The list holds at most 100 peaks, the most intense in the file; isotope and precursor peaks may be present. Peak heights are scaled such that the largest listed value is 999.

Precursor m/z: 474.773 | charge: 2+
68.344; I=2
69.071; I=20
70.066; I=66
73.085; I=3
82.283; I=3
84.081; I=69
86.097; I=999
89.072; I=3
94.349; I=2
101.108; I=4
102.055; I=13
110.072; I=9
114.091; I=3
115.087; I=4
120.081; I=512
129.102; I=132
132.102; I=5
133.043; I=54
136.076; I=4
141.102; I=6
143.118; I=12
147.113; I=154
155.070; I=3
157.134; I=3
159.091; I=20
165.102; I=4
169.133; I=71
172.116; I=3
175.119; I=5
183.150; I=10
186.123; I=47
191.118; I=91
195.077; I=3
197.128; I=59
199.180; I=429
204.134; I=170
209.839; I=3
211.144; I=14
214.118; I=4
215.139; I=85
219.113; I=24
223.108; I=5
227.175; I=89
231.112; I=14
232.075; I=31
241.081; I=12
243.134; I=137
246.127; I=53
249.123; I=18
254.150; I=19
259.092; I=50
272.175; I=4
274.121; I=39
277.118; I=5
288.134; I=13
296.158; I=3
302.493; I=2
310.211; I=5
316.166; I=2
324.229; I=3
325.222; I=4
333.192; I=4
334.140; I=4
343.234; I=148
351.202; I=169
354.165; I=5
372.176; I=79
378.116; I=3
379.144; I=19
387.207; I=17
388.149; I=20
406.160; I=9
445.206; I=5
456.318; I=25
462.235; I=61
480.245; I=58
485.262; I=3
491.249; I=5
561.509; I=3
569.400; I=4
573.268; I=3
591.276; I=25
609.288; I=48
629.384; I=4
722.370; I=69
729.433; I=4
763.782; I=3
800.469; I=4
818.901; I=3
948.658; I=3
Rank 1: LIIEEFGK
Match confidence: high
Next best: none close
Chemical formula: C45H73N9O13
Calculated monoisotopic mass: 947.5328 Da
Intensity explained: 78%
Bond coverage: 6 of 7
Protein's organism: Saccharomyces cerevisiae
Observed mass: 947.531 Da
Residues the ladder does not order: none
Ions assigned: 147.113 is y1 +K, 204.134 is y2 +G, 351.202 is y3 +F, 480.245 is y4 +E, 609.288 is y5 +E, 722.370 is y6 +I, 227.175 is b2 +LI, 129.102 is y1-H2O, 186.123 is y2-H2O, 333.192 is y3-H2O, 462.235 is y4-H2O, 591.276 is y5-H2O, 199.180 is a2, 215.139 is int IE-CO, 241.081 is int EE-H2O, 243.134 is int IE, 249.123 is int EF-CO, 259.092 is int EE, 277.118 is int EF, 334.140 is int EFG, 354.165 is int IEE-H2O, 372.176 is int IEE, 388.149 is int EEF-H2O, 406.160 is int EEF, 485.262 is int IIEE, 84.081 is immonium K-NH3, 86.097 is immonium L/I, 101.108 is immonium K, 102.055 is immonium E, 120.081 is immonium F

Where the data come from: Sample organism: Saccharomyces cerevisiae. Sample conditions: medium: YPD. Digested with trypsin. Measured on Q Exactive HF.